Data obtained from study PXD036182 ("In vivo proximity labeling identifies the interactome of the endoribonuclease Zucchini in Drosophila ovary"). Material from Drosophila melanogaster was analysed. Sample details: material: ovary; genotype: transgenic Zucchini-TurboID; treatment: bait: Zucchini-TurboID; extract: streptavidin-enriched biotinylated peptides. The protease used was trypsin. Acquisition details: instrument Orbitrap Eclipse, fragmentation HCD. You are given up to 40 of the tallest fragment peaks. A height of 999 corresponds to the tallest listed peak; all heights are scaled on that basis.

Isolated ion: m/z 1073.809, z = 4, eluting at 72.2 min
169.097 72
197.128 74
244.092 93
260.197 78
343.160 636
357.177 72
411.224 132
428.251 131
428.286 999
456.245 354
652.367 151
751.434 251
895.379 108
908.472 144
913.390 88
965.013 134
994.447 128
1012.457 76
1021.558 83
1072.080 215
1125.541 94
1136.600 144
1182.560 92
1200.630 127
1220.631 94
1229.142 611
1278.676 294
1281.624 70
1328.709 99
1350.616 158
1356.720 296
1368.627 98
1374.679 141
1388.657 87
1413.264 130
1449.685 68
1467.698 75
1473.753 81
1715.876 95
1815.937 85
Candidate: VDQLPVVDQDDGSVLGVVGQETLITQIVSMNRQQSDPAIK
Confidence in the match: 0.90
Mods: none
Molecular formula: C183H307N51O65S
Calculated monoisotopic mass: 4291.2006 Da
Bond coverage: 19 of 39
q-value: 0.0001
Protein match: Cystathionine beta-synthase (Cbs, Q9VRD9)
Protein's organism: Drosophila melanogaster
Order not fixed by the main ion series: V1-Q3, P5-V6, D8-S13, G16-V17, T25-I27, S29-D36, P37-A38, I39-K40
Assignments:
* 169.097 = internal PA
* 197.128 = internal PV
* 244.092 = internal DQ
* 260.197 = y2
* 343.160 = b3
* 357.177 = internal DQL
* 411.224 = internal PVVD
* 428.251 = a4
* 428.286 = y4
* 456.245 = b4
* 652.367 = b6
* 751.434 = b7
* 908.472 = y16^2
* 965.013 = y17^2
* 1021.558 = y18^2
* 1072.080 = y19^2
* 1136.600 = y20^2
* 1200.630 = y21^2
* 1220.631 = y22-17^2
* 1229.142 = y22^2
* 1278.676 = y23^2
* 1350.616 = b13-18
* 1356.720 = y25^2
* 1368.627 = b13
* 1374.679 = y12
* 1413.264 = y26^2
* 1449.685 = b14-18
* 1467.698 = b14
* 1473.753 = y13
* 1815.937 = y16